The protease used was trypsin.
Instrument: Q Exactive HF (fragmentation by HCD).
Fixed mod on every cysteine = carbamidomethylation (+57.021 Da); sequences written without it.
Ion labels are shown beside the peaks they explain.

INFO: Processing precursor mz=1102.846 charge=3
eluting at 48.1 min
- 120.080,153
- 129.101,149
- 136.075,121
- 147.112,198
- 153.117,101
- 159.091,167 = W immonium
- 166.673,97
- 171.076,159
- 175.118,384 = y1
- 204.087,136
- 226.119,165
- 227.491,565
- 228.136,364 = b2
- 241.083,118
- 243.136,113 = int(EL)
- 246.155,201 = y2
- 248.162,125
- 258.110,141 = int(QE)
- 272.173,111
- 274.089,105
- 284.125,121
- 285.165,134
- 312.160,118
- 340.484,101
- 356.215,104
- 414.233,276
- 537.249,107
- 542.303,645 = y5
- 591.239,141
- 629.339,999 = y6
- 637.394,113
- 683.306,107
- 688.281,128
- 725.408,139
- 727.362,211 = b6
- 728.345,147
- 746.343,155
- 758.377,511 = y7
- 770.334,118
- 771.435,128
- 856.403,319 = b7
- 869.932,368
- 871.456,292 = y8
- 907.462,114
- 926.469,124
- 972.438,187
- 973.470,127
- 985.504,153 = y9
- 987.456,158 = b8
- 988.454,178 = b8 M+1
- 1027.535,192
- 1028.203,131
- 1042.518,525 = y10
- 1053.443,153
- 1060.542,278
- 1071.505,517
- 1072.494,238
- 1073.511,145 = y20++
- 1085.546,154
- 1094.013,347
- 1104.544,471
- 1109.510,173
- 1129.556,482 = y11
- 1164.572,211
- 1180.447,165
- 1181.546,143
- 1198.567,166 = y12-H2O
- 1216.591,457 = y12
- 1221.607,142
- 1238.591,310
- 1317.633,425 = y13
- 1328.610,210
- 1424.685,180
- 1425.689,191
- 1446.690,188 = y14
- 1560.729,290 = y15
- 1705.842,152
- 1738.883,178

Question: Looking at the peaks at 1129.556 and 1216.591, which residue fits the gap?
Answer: That is a gap of 87.035, so it matches serine (S) (residue mass 87.032).

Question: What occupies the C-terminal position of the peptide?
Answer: That is arginine (R).

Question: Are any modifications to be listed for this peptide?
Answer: No, there is none to report.

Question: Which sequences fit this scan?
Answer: VQQEELEMSSITGWQNETSSGNLESPAQAR, probability 0.99

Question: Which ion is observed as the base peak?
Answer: The ion y6 gives the peak at m/z 629.339; it corresponds to the last 6 residues (SPAQAR), charge 1+.

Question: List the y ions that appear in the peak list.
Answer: y1, y2, y5, y6, y7, y8, y9, y10, y11, y12, y13, y14, y15 and y20.

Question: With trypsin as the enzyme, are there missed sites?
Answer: None present.